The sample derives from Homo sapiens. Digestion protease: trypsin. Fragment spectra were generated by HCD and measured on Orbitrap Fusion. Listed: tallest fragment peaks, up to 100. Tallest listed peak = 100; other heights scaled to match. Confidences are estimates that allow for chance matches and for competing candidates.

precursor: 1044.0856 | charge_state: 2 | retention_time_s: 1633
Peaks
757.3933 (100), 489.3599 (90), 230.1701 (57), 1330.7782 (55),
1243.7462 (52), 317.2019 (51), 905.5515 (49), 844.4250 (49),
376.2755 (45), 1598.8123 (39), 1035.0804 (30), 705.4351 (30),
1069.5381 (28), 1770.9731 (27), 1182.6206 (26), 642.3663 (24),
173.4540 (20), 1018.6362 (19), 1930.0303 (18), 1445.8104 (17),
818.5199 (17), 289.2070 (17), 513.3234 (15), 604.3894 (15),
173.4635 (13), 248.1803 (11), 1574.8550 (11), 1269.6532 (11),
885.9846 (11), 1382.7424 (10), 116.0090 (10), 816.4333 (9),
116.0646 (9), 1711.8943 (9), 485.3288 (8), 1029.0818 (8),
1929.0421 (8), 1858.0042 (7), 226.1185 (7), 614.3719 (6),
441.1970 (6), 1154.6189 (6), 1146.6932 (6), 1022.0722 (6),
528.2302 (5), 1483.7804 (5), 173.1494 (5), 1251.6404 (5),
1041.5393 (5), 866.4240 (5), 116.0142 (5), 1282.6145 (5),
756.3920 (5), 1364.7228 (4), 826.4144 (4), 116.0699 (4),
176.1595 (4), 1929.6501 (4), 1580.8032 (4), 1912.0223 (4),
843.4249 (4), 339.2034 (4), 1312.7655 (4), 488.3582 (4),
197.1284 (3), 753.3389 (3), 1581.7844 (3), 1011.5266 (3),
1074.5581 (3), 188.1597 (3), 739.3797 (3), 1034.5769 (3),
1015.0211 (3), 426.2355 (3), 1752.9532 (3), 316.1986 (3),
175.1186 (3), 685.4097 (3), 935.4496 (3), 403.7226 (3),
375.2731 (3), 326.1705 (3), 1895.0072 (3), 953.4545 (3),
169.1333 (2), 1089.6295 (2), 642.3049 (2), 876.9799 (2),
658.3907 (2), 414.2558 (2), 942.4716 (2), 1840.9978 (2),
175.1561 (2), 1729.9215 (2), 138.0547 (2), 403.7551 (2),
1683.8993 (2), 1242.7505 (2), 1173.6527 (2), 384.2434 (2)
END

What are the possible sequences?
(tmt)-SPVEDSPQISITDIK(tmt)
Match confidence: 0.99

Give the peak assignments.
mz,ion
757.3933,b5
489.3599,y2
230.1701,whole tag
1330.7782,y10
1243.7462,y9
317.2019,b1
905.5515,y6
844.4250,b6
376.2755,y1
1598.8123,b13
1035.0804,parent-H2O^2+
705.4351,y4
1069.5381,b8
1770.9731,y14
1182.6206,b9
642.3663,b4
1018.6362,y7
1445.8104,y11
818.5199,y5
289.2070,a1
513.3234,b3
604.3894,y3
1574.8550,y12
1269.6532,b10
885.9846,y14^2+
1382.7424,b11
816.4333,a6
1711.8943,b14
485.3288,a3
226.1185,int PQ
614.3719,a4
441.1970,int PVED
1154.6189,a9
1146.6932,y8
528.2302,int PVEDS
1483.7804,b12
1251.6404,b10-H2O
1041.5393,a8
1364.7228,b11-H2O
826.4144,b6-H2O
1580.8032,b13-H2O
339.2034,int PQI
1312.7655,y10-H2O
197.1284,int PV
1581.7844,b13-NH3
739.3797,b5-H2O
426.2355,int SPQI
1752.9532,y14-H2O
326.1705,int PVE
169.1333,int PV-CO
876.9799,y14-H2O^2+
414.2558,b2
1683.8993,a14

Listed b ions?
b1, b2, b3, b4, b5, b6, b8, b9, b10, b11, b12, b13 and b14.

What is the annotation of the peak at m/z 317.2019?
What appears at m/z 317.2019 is b1, namely the first residue (S), charge 1+.

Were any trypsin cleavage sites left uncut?
None were missed.

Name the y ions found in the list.
y1, y2, y3, y4, y5, y6, y7, y8, y9, y10, y11, y12 and y14.